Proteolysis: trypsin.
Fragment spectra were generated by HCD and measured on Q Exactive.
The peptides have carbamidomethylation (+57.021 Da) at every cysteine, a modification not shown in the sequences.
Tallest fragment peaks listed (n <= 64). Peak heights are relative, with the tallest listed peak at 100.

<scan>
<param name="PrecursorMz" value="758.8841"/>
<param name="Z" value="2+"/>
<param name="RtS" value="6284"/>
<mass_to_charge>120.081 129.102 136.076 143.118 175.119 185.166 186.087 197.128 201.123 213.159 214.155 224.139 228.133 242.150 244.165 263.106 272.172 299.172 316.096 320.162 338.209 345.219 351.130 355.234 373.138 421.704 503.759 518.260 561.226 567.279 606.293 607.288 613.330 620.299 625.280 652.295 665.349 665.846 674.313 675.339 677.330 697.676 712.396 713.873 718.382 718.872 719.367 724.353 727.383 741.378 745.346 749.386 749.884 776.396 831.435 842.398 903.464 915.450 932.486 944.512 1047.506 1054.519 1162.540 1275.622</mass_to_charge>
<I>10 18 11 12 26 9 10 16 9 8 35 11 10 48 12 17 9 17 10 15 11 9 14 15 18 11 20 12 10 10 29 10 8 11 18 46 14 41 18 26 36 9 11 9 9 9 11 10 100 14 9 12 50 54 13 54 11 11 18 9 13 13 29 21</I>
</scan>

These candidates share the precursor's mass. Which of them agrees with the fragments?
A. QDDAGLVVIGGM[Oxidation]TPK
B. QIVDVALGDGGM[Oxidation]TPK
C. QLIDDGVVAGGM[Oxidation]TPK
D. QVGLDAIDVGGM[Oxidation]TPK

Result: C, QLIDDGVVAGGM[Oxidation]TPK. Ion matches (b and y): 4 for A, 5 for B, 11 for C and 4 for D.

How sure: 99%
Peak identities:
m/z 244.17: y(2)
m/z 606.29: y(6)
m/z 677.33: y(7)
m/z 776.40: y(8)
m/z 932.49: y(10)
m/z 1047.51: y(11)
m/z 1162.54: y(12)
m/z 1275.62: y(13)
m/z 242.15: b(2)
m/z 355.23: b(3)
m/z 741.38: b(7)
m/z 129.10: y(1)-H2O
m/z 613.33: y(7)-CH4SO
m/z 712.40: y(8)-CH4SO
m/z 224.14: b(2)-H2O
m/z 338.21: b(3)-NH3
m/z 567.28: b(5)-H2O
m/z 625.28: b(6)-NH3
m/z 724.35: b(7)-NH3
m/z 214.16: a(2)
m/z 749.88: precursor-H2O 2+
m/z 186.09: internal AGG
m/z 228.13: internal VAG